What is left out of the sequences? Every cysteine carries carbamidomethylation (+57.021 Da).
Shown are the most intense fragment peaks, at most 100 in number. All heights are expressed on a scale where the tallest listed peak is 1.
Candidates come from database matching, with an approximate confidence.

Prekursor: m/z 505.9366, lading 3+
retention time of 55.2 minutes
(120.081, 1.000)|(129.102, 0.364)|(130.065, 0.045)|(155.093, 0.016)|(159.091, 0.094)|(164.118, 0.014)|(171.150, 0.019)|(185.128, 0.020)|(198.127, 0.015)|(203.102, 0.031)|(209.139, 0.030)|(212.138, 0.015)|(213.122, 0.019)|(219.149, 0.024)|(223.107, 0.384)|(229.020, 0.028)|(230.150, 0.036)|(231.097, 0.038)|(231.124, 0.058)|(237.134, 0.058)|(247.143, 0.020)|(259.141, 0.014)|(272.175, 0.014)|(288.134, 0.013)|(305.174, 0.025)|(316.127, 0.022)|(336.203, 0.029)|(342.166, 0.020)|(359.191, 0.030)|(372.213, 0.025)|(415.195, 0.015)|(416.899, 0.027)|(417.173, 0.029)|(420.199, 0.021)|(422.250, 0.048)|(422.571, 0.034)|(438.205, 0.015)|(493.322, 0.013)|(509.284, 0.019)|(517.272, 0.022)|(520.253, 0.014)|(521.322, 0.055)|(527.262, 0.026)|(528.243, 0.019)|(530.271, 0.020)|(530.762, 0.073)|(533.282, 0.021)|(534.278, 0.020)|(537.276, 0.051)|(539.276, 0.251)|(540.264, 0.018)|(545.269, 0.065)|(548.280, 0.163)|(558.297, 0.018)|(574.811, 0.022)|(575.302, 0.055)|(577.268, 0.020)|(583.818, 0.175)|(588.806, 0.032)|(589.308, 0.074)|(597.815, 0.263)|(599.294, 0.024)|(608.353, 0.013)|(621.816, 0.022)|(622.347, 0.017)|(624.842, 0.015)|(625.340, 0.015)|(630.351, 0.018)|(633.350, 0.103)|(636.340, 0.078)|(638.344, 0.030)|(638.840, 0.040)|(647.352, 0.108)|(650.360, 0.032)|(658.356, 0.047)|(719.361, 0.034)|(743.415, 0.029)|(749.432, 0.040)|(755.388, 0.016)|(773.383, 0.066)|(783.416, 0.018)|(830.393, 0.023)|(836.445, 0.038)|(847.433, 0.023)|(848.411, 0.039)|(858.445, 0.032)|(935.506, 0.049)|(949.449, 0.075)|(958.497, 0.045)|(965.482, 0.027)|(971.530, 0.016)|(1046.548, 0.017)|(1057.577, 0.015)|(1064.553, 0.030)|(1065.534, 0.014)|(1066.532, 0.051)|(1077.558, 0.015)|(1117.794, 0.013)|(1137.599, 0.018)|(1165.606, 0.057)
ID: KTEWLDGKHVVFG
Estimated probability: 99%
Modifications: none
Theoretical neutral mass: 1514.7882 Da
Precursor mass error: -0.1 ppm
Matched intensity: 61%
Bond coverage: 10 of 12
Explained peaks: 120.081 is imm. F | 159.091 is imm. W | 203.102 is TE-CO internal | 209.139 is HV-CO internal | 212.138 is b2-H2O | 213.122 is b2-NH3 | 219.149 is VF-CO internal | 223.107 is y2 | 230.150 is b2 | 231.097 is TE internal | 237.134 is HV internal | 247.143 is VF internal | 288.134 is EW-CO internal | 316.127 is EW internal | 336.203 is HVV internal | 342.166 is b3-NH3 | 359.191 is b3 | 372.213 is y7 2+ | 415.195 is WLD internal | 417.173 is TEW internal | 422.250 is GKHV internal | 438.205 is DGKH internal | 517.272 is a4 | 527.262 is b4-H2O | 528.243 is b4-NH3 | 539.276 is b9-H2O 2+ | 545.269 is b4 | 548.280 is b9 2+ | 558.297 is y5 | 588.806 is b10-H2O 2+ | 589.308 is b10-NH3 2+ | 597.815 is b10 2+ | 638.344 is b11-H2O 2+ | 638.840 is b11-NH3 2+ | 647.352 is b11 2+ | 658.356 is b5 | 743.415 is y7 | 773.383 is b6 | 830.393 is b7 | 858.445 is y8 | 958.497 is b8 | 971.530 is y9 | 1077.558 is b9-H2O

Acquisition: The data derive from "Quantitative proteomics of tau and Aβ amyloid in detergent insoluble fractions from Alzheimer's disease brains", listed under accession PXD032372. The origin of the sample is Homo sapiens. Conditions of this sample: material: frontal cortex; clinical group: Alzheimer's disease. Peptides were generated by digestion with Lys-N. Recorded with HCD fragmentation (instrument: Orbitrap Eclipse).